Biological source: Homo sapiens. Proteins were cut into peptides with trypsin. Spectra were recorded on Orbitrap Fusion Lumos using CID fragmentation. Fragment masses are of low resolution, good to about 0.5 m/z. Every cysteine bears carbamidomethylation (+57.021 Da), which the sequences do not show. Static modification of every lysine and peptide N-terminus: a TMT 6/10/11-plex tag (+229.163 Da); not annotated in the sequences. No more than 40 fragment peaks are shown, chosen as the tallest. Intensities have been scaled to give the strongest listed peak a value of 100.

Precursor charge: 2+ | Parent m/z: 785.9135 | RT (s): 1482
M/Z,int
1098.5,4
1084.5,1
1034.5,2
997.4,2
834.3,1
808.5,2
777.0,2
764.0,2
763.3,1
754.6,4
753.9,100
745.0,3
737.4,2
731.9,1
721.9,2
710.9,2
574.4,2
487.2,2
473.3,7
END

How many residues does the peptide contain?
9 amino acid residues.

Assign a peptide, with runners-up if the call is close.
QEM(+15.99)EAYTPK (99%)

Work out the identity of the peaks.
y2: 473.3
b2: 487.2
y3: 574.4
b4: 763.3
b5: 834.3
b6: 997.4
b7: 1098.5

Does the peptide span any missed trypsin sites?
No, none.

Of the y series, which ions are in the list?
y2 and y3.

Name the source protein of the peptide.
General transcription factor IIH subunit 1 (GTF2H1, P32780), residues 409 to 417.

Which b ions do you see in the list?
b2, b4, b5, b6 and b7.